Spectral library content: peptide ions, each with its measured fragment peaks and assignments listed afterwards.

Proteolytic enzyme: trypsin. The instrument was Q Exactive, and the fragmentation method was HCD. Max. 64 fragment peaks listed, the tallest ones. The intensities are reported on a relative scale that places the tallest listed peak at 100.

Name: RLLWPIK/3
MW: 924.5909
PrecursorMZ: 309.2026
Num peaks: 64
69.0704 2
70.0292 1
70.0656 38 imm(P)
72.0812 2
81.0702 2
84.0447 2
84.0810 10 imm(K-NH3)
86.0966 43 imm(L/I)
96.7696 3
96.7767 4
107.0488 4
110.0711 2
112.0865 3 imm(R-NH3)
120.0805 6
123.1164 6
129.1017 11 y1-H2O
130.0646 11
130.0856 12 y1-NH3
132.0801 5
136.0751 12
141.1012 2
143.0931 5
147.1120 29 y1
156.1010 2
157.1081 4
159.0908 100 imm(W)
169.0754 4
170.0591 11
175.1178 6
179.1275 17 y3^2
183.1483 36 internal PI-CO
184.1326 2
187.0855 27
190.1233 2
201.1221 5
202.1060 5
211.1430 14 internal PI
225.1698 2
242.1974 8 a2
243.1452 3
246.0743 2
253.1638 2 b2-NH3
260.1950 13 y2
263.6540 2 y4-NH3^2
264.6656 2
269.2062 2
270.1907 22 b2
271.1816 17
285.1809 3 b4^2
288.2010 5
318.1444 2
339.1540 3
348.1586 6
355.2795 35 a3
357.2473 39 y3
365.2634 3 b3-H2O
383.2744 60 b3
400.3025 2
404.6983 2
440.2954 3
452.2670 3
541.3572 5 a4
543.3232 2 y4
569.3528 3 b4
Posterior probability: 0.85
Other contenders: RLLWPLK: 0.10

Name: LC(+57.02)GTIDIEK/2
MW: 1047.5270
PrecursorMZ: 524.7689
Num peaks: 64
74.0604 3 imm(T)
84.0447 4 imm(E-H2O)
84.0810 4 imm(K-NH3)
86.0966 100 imm(L/I)
96.7705 2
96.7769 3
101.0708 3
102.0549 2 imm(E)
110.0710 4
120.0804 22
129.1013 7 y1-H2O
130.0856 4 y1-NH3
131.1173 26
133.0422 3 imm(C(cam))
136.0750 16
143.1172 14
147.1120 9 y1
157.1329 8
171.1116 6
175.1181 8
182.0802 4
183.1117 4
185.1634 4
186.1230 2
199.1794 4
201.1216 3
213.1583 3
233.1635 36
240.1323 4
246.1252 7 a2
253.1285 4
257.0933 7
258.1431 4 y2-H2O
261.1583 14
266.1591 3
274.1202 12 b2
276.1537 4 y2
284.1701 7
287.0966 4
387.1840 4 internal GTID
389.2356 6 y3
395.2141 4
404.6801 2
436.2171 4
459.2202 6 y8-H2O^2
467.2401 3
468.2268 10 y8^2
504.2648 7 y4
534.2556 4
539.3254 4
617.3417 4 y5
626.3573 13
643.3138 3
718.3864 4 y6
755.2764 3
757.3993 3 y7-H2O
771.4122 2
775.4148 36 y7
789.4213 30
818.4353 3
836.4174 4
879.4347 4
935.4408 13 y8
936.4658 11
Posterior probability: 0.99

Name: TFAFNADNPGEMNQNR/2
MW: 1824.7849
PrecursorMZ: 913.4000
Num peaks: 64
129.1019 9
136.0749 13
175.1181 19 y1
186.0871 9 internal NA
200.1388 9
221.1274 22 a2
228.1332 9
230.1123 7
249.1219 28 b2
261.1176 8
262.1178 10 internal FN
301.1120 7 internal NAD
320.1591 31 b3
325.1490 13
333.1532 7 internal AFN
372.1505 7
396.1857 19
413.2108 7
524.2444 13
527.1871 10
531.2662 13 y4
539.2349 11
564.2457 11 b5-NH3
595.2798 47
597.2780 8
613.2936 8
632.3688 7
634.2773 10
648.3274 7
652.3136 9
662.3013 18 y5
694.3514 8
727.8804 16
767.3336 7 b7
790.3834 7
791.3399 10 y6
795.3863 8
814.4821 8
848.3535 13
851.3158 8
881.3753 7 b8
895.4193 12
904.4180 9
945.4153 100 y8
948.4938 38
949.4943 39
950.5100 17
1009.4937 8
1010.4936 10
1041.6135 12
1059.4561 36 y9
1067.5045 8
1068.5028 16
1110.5557 7
1166.5604 8
1167.5690 9
1174.4840 35 y10
1175.4702 13
1245.5179 22 y11
1252.5062 9
1292.6527 19
1328.6387 26
1359.5645 30 y12
1506.6221 10 y13
Posterior probability: 0.99

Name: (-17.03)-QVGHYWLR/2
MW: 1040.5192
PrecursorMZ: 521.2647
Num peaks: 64
74.0605 9
84.0446 19 a1
84.0811 11
86.0966 100 imm(L/I)
87.0555 6
88.0395 7
96.7728 10
101.0708 10 imm(Q)
102.0550 10
110.0711 26 imm(H)
120.0804 27
129.1016 15
130.0494 6
133.0602 6
136.0751 18 imm(Y)
143.1173 8
147.0757 12
147.1120 6
157.1327 12
158.0918 6 y1-NH3
167.0918 10 internal GH-CO
173.1277 8
175.1181 40 y1
183.1123 10 a2
185.1280 7
187.0702 5
187.1431 5
195.0871 9 internal GH
197.1279 5
200.1386 16
201.1224 20
211.1067 5 b2
215.1378 6
228.1326 8
229.1177 6
233.1640 10
244.1644 13
258.1432 8
288.2011 18 y2
355.1951 5
376.9965 8
377.1909 38 a4
387.7039 23 y5^2
389.1809 5
405.1855 37 b4
416.2140 10 y6^2
427.1087 9
474.2794 40 y3
488.2325 6
512.2621 8 precursor-H2O^2
540.2512 12 a5
568.2490 14 b5
589.2892 4
613.2957 5
637.3426 63 y4
661.3106 12
667.3191 6
702.3784 7
726.3290 4 a6
754.3238 6 b6
760.3830 5
780.3995 8
815.4575 12
831.4271 5 y6
Posterior probability: 0.99